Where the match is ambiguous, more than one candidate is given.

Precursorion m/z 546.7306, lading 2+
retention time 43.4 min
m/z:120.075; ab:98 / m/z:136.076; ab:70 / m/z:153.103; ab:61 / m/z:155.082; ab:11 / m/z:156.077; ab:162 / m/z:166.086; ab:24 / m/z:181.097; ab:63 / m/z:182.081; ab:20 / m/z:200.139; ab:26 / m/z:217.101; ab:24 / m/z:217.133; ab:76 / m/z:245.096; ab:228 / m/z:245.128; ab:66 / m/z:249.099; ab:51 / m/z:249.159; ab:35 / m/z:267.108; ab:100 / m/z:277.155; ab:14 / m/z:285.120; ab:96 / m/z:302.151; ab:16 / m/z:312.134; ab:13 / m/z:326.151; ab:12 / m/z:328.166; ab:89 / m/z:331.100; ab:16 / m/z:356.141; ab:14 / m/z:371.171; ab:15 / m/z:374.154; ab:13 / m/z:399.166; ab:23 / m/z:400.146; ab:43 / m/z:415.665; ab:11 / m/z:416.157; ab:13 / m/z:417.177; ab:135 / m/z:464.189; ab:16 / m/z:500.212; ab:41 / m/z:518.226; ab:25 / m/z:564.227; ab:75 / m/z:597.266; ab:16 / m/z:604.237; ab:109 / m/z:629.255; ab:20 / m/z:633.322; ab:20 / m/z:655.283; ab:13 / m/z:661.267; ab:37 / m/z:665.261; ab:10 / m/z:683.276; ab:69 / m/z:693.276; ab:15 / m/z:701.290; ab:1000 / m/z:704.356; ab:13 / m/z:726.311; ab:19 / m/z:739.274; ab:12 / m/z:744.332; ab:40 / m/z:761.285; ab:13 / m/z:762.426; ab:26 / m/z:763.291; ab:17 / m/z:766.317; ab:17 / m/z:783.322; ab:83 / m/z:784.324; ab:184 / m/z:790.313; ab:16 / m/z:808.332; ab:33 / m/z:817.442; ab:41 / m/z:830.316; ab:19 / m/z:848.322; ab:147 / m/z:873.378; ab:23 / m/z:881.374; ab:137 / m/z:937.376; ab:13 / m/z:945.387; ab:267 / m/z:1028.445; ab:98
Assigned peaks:
mz,ion
156.077,y1+ +H
285.120,y2+ +E
400.146,y3+ +D
604.237,y5+ +GF
701.290,y6+ +P
848.322,y7+ +M(+15.99)
245.128,b2+ +FP
808.332,b7+
937.376,b8+ +E
267.108,y2-H2O+
683.276,y6-H2O+
784.324,y7-CH4SO+
830.316,y7-H2O+
415.665,y7-H2O++
881.374,y8-CH4SO+
464.189,y8-H2O++
328.166,b3-CH4SO+
374.154,b3-H2O+
744.332,b7-CH4SO+
873.378,b8-CH4SO+
217.133,a2+
155.082,int(PG)
217.101,int(PM(+15.99)-CO)
245.096,int(PM(+15.99))
302.151,int(PGF)
399.166,int(PM(+15.99)PG)
417.177,int(PGFD)
661.267,int(PM(+15.99)PGFD)
Putative peptide: FPM(+15.99)PGFDEH (very strong)
PTMs: oxidation on M3 | Molecular formula: C50H65N11O15S | Precursor mass error: +7.7 ppm | Matched intensity: 68% | Cleavages seen: 6 of 8 | Order not shown by the fragments: F1-P2, G5-F6

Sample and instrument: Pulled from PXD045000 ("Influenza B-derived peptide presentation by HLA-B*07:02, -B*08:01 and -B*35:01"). The sample was sourced from Homo sapiens. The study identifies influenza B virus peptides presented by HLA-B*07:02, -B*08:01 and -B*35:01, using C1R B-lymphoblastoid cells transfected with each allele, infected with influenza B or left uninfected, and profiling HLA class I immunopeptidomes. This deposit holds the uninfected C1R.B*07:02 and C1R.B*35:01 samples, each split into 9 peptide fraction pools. Conditions of this sample: strain: C1R.B*35:01; material: B-lymphoblastoid cells; genotype: transfected with HLA-B*35:01; treatment: uninfected; extract: HLA class I peptides immunopurified with W6/32 antibody; fraction: pool 3. No digest: the peptides were measured without adding a protease. Measurements were performed with Q Exactive as the instrument.